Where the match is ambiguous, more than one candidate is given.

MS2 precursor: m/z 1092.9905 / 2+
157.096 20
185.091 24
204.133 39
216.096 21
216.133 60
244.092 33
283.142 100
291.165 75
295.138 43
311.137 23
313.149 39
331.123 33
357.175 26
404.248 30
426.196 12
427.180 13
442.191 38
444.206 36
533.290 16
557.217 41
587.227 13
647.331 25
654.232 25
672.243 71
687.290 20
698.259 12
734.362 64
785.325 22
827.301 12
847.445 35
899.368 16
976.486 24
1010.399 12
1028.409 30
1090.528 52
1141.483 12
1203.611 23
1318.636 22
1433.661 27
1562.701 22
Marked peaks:
204.133,y2+ +KG
291.165,y3+ +S
404.248,y4+ +I
533.290,y5+ +E
647.331,y6+ +N
734.362,y7+ +S
847.445,y8+ +L
976.486,y9+ +E
1090.528,y10+ +N
1203.611,y11+ +I
1318.636,y12+ +D
1433.661,y13+ +D
1562.701,y14+ +E
311.137,b2+ +YF
283.142,a2+
157.096,PS-CO internal
185.091,PS internal
216.096,SQ internal
216.133,SK internal
244.092,NE internal
295.138,PSQ-H2O internal
313.149,PSQ internal
331.123,SNE internal
357.175,INE internal
442.191,PSQE internal
444.206,NELS internal
557.217,PSQED internal
672.243,PSQEDD internal
Peptide: YFPSQEDDINELSNEISKG
P(correct): 0.99
Mods: none
Chemical formula: C94H141N23O37
Calculated mass: 2183.9859 Da
Precursor error: -8.9 ppm
Cleavages seen: 14 of 18
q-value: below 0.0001
Taxon: Flavobacterium johnsoniae
Observed mass: 2183.966 Da
Order taken from the database: Y1-F2, P3-Q5, K18-G19

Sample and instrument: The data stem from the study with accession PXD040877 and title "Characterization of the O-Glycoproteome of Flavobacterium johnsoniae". Source species: Flavobacterium johnsoniae UW101. The sample: strain: UW101; material: soluble fraction; extract: SDS-PAGE gel bands, trypsin digest. The proteins underwent trypsin digestion. Spectra were acquired on Orbitrap Fusion Lumos.